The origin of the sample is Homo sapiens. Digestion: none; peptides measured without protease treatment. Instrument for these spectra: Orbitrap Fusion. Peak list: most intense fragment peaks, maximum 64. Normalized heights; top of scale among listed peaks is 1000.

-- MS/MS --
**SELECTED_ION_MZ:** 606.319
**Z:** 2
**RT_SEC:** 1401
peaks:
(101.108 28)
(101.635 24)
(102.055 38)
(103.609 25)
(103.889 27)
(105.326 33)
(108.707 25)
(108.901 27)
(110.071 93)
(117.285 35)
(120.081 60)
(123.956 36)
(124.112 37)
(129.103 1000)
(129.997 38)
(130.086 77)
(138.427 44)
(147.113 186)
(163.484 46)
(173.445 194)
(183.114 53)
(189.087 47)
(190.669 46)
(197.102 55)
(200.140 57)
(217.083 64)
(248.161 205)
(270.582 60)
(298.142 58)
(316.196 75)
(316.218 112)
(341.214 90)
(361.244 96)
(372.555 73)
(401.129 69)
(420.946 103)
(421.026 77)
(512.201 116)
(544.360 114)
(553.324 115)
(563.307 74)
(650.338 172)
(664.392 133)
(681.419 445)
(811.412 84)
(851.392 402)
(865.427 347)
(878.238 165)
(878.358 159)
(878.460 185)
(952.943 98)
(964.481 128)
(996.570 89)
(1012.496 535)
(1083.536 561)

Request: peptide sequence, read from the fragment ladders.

The 2+ precursor at m/z 606.319 corresponds to a neutral mass of 1210.623 Da.

y ions, from the C-terminus, starting at water plus a proton (19.018):
y1 147.113: +128.095 = K
y2 248.161: +101.048 = T
y3 361.244: +113.083 = L/I
y5 563.307: +202.063 = a gap, perhaps A + M, or C + V, or D + S
y6 650.338: +87.031 = S
y8 865.427: +215.089 = a gap, perhaps N + T, or Q + S
y9 1012.496: +147.069 = F
y10 1083.536: +71.040 = A
From the last y ion to the intact peptide (MH+): 128.09 = K

b ladder (N-terminus first), start = proton (1.007):
b2 200.140: +199.133 = a gap, perhaps A + K
b? 851.392: +651.252 = an unassigned stretch
b? 964.481: +113.089 = L/I
Subtract the last b ion from the whole peptide (MH+, less water): 229.14 = a gap, perhaps K + T

So far the sequence reads KAF<215.089>S<202.063>LTK, with masses in place of the unread parts. Mass does not tell L from I, so L stands for either.

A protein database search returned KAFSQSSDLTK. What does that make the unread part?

- SQ: calculated 215.091, observed 215.089
- SD: calculated 202.059, observed 202.063
Its calculated mass is 1210.619 Da, and the precursor gives 1210.623.

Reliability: firm
Fragment ions: 129.103 -> y1-H2O, 1083.536 -> y10, 1012.496 -> y9, 851.392 -> b8, 865.427 -> y8, 248.161 -> y2, 147.113 -> y1, 650.338 -> y6, 964.481 -> b9, 361.244 -> y3, 130.086 -> y1-NH3, 563.307 -> y5, 120.081 -> imm(F), 200.140 -> b2, 183.114 -> b2-NH3, 101.108 -> a1